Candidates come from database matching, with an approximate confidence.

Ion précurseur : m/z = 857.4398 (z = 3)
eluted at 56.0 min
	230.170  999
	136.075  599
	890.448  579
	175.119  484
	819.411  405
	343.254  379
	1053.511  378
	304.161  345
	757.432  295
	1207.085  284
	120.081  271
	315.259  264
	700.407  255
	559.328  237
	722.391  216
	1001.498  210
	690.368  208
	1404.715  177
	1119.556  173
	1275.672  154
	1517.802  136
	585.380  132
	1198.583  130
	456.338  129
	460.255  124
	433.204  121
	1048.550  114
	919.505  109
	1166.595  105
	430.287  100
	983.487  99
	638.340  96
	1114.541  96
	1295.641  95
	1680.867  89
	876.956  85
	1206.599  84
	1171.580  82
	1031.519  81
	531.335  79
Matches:
1) [TMT6plex]-LSEMEAYLENIEK[TMT6plex]EEER (prob. 0.99)
PTMs: a TMT 6/10/11-plex tag on the N-terminus and a TMT 6/10/11-plex tag on K13
Calculated monoisotopic mass: 2569.2987 Da
Precursor error: -0.5 ppm
Intensity explained: 73%
Bonds covered: 14 of 16
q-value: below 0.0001
Protein's organism: Homo sapiens
Observed mass: 2569.298 Da
What each peak is:
* 136.075 = imm. Y
* 175.119 = y1
* 230.170 = cleaved tag
* 304.161 = y2
* 315.259 = a1
* 343.254 = b1
* 430.287 = b2
* 433.204 = y3
* 460.255 = y5²⁺
* 531.335 = a3
* 559.328 = b3
* 638.340 = y8²⁺
* 690.368 = b4
* 819.411 = b5
* 890.448 = b6
* 919.505 = y5
* 1031.519 = y6-NH3
* 1048.550 = y6
* 1053.511 = b7
* 1114.541 = y16²⁺
* 1166.595 = b8
* 1275.672 = y8
* 1295.641 = b9
* 1404.715 = y9
* 1517.802 = y10
* 1680.867 = y11

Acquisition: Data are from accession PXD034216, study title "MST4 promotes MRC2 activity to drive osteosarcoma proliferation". Sample from Homo sapiens. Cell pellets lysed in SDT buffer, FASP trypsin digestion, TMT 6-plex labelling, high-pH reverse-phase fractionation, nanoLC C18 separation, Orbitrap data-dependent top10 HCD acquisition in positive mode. Conditions of this sample: strain: SaOS-2; material: osteosarcoma cells; tmt mix: MST4 overexpression and empty vector control, three replicates each. The enzyme used for digestion was trypsin. Measured on Orbitrap Fusion (HCD).